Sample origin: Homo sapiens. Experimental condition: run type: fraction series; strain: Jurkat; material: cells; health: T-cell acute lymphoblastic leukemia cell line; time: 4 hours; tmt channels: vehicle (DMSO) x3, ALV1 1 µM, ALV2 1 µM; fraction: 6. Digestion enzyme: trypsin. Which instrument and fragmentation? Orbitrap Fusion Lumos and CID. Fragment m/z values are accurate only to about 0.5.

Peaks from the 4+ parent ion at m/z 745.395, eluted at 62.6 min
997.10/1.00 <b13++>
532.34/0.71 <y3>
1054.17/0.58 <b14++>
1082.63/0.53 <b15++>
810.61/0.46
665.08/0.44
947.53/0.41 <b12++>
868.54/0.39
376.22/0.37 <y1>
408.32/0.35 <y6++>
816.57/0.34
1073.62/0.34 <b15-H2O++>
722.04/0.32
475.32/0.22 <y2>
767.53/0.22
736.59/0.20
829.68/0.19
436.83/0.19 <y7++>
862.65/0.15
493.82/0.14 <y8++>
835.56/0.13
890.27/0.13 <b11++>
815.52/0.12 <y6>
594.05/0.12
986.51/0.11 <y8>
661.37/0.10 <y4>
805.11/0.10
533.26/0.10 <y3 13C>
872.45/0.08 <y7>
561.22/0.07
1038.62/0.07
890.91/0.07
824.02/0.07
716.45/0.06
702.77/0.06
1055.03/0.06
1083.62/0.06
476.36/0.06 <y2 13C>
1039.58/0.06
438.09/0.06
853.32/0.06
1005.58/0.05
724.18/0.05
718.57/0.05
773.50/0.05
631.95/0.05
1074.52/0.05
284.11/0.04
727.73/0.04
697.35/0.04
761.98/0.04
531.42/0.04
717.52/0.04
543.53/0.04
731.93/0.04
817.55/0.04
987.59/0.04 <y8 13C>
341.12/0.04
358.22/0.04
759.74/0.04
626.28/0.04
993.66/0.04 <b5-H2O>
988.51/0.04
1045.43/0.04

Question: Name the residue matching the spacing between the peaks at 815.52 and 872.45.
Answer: Delta = 56.93; match: glycine (G) (residue mass 57.02).

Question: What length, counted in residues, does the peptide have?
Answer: A total of 21 residues.

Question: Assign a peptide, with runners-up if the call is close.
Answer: (+229.16)-QK(+229.16)PAQNYDDNFNVNGPGEGVK(+229.16), 99%